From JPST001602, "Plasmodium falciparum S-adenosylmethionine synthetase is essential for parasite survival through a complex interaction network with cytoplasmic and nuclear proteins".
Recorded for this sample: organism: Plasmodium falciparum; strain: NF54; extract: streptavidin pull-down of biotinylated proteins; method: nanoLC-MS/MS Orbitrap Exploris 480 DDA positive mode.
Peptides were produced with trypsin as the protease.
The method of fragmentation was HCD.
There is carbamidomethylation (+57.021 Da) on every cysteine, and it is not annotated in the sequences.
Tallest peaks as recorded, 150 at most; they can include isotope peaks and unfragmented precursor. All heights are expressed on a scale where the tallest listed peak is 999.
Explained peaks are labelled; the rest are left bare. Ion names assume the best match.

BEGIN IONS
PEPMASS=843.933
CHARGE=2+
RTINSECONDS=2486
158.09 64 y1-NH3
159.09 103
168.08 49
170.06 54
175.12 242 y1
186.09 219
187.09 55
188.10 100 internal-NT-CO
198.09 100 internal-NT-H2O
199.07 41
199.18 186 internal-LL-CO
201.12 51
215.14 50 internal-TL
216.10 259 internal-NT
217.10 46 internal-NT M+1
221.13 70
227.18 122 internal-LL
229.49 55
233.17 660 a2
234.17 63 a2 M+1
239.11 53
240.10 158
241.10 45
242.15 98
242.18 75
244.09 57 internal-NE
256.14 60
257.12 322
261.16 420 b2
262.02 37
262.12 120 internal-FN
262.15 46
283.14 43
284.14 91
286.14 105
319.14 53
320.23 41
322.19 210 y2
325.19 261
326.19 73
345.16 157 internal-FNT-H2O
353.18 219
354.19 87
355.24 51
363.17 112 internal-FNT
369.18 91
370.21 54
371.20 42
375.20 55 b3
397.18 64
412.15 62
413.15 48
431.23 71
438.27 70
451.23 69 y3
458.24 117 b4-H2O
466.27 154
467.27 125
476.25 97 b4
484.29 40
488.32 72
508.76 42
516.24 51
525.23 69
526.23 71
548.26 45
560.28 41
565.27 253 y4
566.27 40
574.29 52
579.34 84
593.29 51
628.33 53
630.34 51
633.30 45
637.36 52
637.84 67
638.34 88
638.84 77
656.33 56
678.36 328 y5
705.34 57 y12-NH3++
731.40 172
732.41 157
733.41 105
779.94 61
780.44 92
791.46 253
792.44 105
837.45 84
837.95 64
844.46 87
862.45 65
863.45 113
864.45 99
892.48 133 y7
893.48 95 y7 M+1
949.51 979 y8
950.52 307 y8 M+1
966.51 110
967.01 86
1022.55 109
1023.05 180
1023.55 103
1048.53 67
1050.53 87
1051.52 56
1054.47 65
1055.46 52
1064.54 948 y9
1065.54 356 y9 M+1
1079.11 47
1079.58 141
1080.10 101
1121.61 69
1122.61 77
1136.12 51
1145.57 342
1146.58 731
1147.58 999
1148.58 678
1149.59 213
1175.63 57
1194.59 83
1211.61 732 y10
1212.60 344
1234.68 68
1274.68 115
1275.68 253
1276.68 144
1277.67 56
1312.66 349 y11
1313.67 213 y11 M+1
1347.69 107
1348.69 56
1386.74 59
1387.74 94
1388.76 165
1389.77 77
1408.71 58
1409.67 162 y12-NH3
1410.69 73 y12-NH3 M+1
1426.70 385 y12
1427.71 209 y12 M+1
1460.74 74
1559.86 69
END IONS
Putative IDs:
1. LFNTFDGTLLNEFR [0.99]
Mods: none; Calculated mass: 1685.8413 Da; Matched intensity: 42%; Cleavages seen: 11 of 13; Neutral mass: 1685.851 Da; Residues the ladder does not order: L1-F2, T8-L9